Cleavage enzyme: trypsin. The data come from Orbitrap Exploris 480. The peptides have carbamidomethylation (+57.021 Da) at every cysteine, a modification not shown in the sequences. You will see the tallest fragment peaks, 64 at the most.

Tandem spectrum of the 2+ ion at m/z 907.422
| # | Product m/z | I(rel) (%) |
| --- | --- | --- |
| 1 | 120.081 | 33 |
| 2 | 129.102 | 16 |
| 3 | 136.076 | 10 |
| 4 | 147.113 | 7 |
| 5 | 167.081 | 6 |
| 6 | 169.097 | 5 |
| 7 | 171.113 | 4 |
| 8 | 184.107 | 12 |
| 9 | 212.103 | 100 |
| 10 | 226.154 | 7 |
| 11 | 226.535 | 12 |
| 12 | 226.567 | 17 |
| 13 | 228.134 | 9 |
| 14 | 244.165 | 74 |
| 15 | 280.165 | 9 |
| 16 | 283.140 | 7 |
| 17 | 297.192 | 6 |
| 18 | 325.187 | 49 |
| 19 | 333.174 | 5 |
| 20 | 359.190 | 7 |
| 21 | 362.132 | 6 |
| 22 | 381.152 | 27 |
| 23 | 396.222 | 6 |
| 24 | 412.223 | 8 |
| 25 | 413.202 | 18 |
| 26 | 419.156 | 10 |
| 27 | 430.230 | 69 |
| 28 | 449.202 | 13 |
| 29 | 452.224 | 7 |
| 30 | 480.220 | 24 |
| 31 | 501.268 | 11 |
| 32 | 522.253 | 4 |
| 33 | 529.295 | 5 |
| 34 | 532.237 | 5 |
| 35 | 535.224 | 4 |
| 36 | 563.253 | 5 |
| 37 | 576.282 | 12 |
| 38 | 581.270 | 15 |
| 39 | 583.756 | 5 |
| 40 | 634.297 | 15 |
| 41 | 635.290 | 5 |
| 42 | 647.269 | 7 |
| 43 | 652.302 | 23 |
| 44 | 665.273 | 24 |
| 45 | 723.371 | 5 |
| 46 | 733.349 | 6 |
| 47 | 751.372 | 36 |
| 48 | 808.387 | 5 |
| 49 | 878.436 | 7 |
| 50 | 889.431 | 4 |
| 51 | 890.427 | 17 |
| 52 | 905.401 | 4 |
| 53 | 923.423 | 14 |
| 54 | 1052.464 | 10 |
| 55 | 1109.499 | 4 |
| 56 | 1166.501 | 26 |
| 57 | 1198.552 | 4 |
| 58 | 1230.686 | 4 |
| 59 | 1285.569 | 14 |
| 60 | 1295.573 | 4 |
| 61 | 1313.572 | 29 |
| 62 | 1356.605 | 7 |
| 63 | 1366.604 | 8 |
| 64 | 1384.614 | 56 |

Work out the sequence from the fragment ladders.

The precursor ion at m/z 907.422 carries charge 2+, so its neutral mass is 1812.829 Da.

Reading from the C-terminal end, the y series starts at water plus a proton (19.018):
y 333.174: +314.156 = a mass that would fit K + W, or Q + W
y 430.230: +97.056 = P
y 501.268: +71.038 = A
What remains between the final y ion and the whole peptide (MH+)? 1312.57 = a gap of unknown composition

Here is the b series, read from the N-terminus and starting from a proton (1.007):
b 381.152: +380.145 = a gap of unknown composition
b 480.220: +99.068 = V
b 581.270: +101.050 = T
b 652.302: +71.032 = A
b 751.372: +99.070 = V
b 808.387: +57.015 = G
b 923.423: +115.036 = D
b 1052.464: +129.041 = E
b 1109.499: +57.035 = G
b 1166.501: +57.002 = G
b 1313.572: +147.071 = F
b 1384.614: +71.042 = A

Sequence with mass gaps: <gap 380.145>VTAVGDEGGFAP<gap 314.156>.

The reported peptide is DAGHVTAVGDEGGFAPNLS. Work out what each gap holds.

Gap 380.145 -> DAGH (380.144)
Gap 314.156 -> NLS (314.159)
Calculated mass 1812.828 Da; observed 1812.829 Da.

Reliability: 0.99
Matched peaks: 120.081 [immonium F]; 169.097 [int(AP)]; 171.113 [int(AV)]; 184.107 [int(PN-CO)]; 212.103 [int(PN)]; 228.134 [int(NL)]; 283.140 [int(APN)]; 325.187 [int(PNL)]; 333.174 [y3]; 381.152 [b4]; 396.222 [int(APNL)]; 412.223 [y4-H2O]; 413.202 [y4-NH3]; 430.230 [y4]; 452.224 [a5]; 480.220 [b5]; 501.268 [y5]; 563.253 [b6-H2O]; 581.270 [b6]; 583.756 [b13++]; 634.297 [b7-H2O]; 652.302 [b7]; 751.372 [b8]; 808.387 [b9]; 905.401 [b10-H2O]; 923.423 [b10]; 1052.464 [b11]; 1109.499 [b12]; 1166.501 [b13]; 1295.573 [b14-H2O]; 1313.572 [b14]; 1366.604 [b15-H2O]; 1384.614 [b15]